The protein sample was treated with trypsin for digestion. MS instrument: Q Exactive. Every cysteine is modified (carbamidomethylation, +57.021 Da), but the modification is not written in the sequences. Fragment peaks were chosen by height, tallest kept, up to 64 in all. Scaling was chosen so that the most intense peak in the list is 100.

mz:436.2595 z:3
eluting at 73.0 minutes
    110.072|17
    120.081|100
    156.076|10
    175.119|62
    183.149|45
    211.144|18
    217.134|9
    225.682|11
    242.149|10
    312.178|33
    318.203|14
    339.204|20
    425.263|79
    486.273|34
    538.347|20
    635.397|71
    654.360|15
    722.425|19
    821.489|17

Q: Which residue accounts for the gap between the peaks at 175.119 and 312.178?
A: That is a gap of 137.059, so it matches histidine (H) (residue mass 137.059).

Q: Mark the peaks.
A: {"110.07": "imm H", "120.08": "imm F", "175.12": "y1", "183.15": "internal PI-CO", "211.14": "internal PI", "217.13": "a2", "242.15": "internal IQ", "312.18": "y2", "318.20": "y5²⁺", "339.20": "internal PIQ", "425.26": "y3", "486.27": "b4", "538.35": "y4", "635.40": "y5", "654.36": "b6-H2O", "722.43": "y6", "821.49": "y7"}

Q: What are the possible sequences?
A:
1. FPIQVSPLLHR (confident)

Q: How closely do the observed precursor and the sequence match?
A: theoretical_mz=436.2592; error=+0.7 ppm.

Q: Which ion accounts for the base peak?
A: The peak at m/z 120.081 is assigned to imm F, which represents the immonium ion of phenylalanine.